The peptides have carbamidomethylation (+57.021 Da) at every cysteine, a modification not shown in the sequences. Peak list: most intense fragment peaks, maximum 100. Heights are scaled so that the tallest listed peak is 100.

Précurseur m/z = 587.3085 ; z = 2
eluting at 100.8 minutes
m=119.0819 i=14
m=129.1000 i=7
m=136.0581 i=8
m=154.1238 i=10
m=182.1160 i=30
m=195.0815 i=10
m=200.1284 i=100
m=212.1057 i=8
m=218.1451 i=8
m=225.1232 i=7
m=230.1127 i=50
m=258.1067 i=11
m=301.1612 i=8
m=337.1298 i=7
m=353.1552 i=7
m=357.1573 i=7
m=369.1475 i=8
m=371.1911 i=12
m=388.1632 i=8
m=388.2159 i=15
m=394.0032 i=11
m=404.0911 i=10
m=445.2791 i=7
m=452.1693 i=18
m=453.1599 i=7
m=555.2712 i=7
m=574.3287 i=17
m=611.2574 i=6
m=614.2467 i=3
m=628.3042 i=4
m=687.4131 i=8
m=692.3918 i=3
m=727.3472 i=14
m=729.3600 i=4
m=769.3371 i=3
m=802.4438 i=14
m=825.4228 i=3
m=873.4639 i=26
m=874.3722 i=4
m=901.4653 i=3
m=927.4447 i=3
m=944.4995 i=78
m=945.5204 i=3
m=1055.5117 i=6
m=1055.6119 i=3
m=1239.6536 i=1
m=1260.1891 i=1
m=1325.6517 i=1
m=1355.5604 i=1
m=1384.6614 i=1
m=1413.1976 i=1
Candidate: TQAADLEQVAK [firm]
Formula: C49H84N14O19 | Calculated mass: 1172.6037 Da | Cleavages seen: 6 of 10 | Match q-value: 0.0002 | Stretches of unproven order: T1-Q2, Q8-K11
Peak labels:
b2-H2O: 212.11
b2: 230.11
y4: 445.28
y5: 574.33
y6: 687.41
y7: 802.44
y8: 873.46
y9: 944.50

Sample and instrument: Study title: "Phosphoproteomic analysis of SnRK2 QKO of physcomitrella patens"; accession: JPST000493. Sample conditions: organism: Physcomitrella patens. Enzyme used for proteolysis: trypsin. Acquisition was done on TripleTOF 5600.